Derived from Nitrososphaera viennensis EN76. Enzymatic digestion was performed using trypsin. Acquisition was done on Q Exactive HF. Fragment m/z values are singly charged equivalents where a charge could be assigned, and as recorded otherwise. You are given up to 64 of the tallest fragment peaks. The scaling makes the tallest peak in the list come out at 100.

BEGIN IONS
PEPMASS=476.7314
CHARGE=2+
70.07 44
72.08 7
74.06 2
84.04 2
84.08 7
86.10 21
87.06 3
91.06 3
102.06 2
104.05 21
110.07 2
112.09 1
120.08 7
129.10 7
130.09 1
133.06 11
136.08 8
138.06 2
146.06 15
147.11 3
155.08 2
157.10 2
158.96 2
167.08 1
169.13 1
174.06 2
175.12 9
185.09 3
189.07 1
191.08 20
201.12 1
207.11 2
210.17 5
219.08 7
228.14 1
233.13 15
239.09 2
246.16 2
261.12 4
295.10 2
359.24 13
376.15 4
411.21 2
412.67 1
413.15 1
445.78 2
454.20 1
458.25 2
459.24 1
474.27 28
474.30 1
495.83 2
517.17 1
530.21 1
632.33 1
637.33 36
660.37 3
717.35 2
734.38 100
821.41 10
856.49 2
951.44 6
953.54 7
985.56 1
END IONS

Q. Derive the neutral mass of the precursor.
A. Taking the proton mass 1.00728 off the m/z and then multiplying by 2 gives 951.448 Da.

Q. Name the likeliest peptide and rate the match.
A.
1) MSPYDLAR (confidence 99%)

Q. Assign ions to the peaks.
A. 70.07 [imm P], 86.10 [imm L/I], 104.05 [imm M], 112.09 [imm R-NH3], 136.08 [imm Y], 157.10 [SP-CO internal], 167.08 [SP-H2O internal], 175.12 [y1], 185.09 [SP internal], 191.08 [a2], 219.08 [b2], 233.13 [PY-CO internal], 246.16 [y2], 261.12 [PY internal], 359.24 [y3], 376.15 [PYD internal], 411.21 [y7²⁺], 474.27 [y4], 637.33 [y5], 717.35 [y6-NH3], 734.38 [y6], 821.41 [y7]